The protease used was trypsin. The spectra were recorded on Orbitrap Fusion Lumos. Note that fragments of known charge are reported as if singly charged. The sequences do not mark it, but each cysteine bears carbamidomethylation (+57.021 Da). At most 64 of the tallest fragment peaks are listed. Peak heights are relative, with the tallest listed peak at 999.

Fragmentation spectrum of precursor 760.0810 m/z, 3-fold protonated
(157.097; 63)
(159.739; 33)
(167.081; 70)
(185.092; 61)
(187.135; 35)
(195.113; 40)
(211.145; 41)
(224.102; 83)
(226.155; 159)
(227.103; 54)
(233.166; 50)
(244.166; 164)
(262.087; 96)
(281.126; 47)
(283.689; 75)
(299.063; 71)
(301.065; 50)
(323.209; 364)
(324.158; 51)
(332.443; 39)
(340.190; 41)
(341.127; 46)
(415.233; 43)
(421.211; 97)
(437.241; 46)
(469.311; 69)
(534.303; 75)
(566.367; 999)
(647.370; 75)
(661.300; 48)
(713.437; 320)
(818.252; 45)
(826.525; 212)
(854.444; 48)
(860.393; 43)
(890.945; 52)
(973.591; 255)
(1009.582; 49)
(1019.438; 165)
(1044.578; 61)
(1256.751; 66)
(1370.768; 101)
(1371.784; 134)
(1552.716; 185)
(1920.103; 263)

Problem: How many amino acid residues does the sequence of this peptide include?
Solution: It contains 21 residues.

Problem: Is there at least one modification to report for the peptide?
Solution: None.

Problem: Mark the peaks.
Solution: int(PS-CO) at 157.097, int(PS-H2O) at 167.081, int(PS) at 185.092, int(PP) at 195.113, y2-H2O at 226.155, int(PE) at 227.103, y2 at 244.166, b2 at 262.087, y5(2+) at 283.689, int(PPK) at 323.209, int(PPE) at 324.158, int(PEL) at 340.190, b3-H2O at 341.127, int(PPPE) at 421.211, int(PPEL) at 437.241, y4 at 469.311, y5 at 566.367, y6 at 713.437, y7 at 826.525, y8 at 973.591, y11 at 1256.751, y13 at 1370.768, y18 at 1920.103

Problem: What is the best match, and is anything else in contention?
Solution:
  TCPPPELLGGPSVFIFPPKPK (almost certain, 99%)

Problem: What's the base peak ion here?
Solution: m/z 566.367: y5, the last 5 residues (PPKPK), charge 1+.

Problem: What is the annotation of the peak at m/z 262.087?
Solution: At m/z 262.087: b2, corresponding to the first 2 residues (TC), charge 1+.

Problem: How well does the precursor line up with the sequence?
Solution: The deviation from the calculated m/z of 760.0817 is -0.9 ppm.